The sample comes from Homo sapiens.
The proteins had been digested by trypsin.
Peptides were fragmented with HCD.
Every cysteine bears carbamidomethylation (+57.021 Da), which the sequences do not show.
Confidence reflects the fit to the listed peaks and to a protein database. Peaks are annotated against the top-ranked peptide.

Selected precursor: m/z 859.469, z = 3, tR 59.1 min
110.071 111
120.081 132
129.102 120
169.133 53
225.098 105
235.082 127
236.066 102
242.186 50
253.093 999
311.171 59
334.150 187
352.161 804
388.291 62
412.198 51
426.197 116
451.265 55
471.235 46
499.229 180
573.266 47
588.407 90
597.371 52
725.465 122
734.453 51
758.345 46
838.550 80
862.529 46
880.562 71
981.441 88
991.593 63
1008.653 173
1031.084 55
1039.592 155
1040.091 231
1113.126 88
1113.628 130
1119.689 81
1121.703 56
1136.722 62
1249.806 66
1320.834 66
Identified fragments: 110.071 = immonium H | 120.081 = immonium F | 129.102 = y1-H2O | 225.098 = a2 | 235.082 = b2-H2O | 242.186 = internal LK | 253.093 = b2 | 311.171 = internal PVN | 334.150 = b3-H2O | 352.161 = b3 | 388.291 = y3 | 426.197 = internal PVND | 451.265 = internal IIHS | 471.235 = a4 | 499.229 = b4 | 588.407 = y5 | 725.465 = y6 | 838.550 = y7 | 981.441 = b9 | 1008.653 = y9 | 1031.084 = y19-NH3(2+) | 1039.592 = y19(2+) | 1040.091 = y19(2+) 13C | 1113.126 = y20(2+) | 1113.628 = y20(2+) 13C | 1119.689 = y10-NH3 | 1136.722 = y10 | 1249.806 = y11 | 1320.834 = y12
Possible peptides:
  DHVFPVNDGFQALQGIIHSILKK	99%
PTMs: none
Elemental formula: C119H186N32O32
Source protein: Anthrax toxin receptor 1 (ANTXR1, Q9H6X2)
Location: 196-218
Measured neutral mass: 2575.385 Da
Residues the ladder does not order: D1-H2, P5-G9, F10-Q11, G15-I16, S19-I20, L21-K23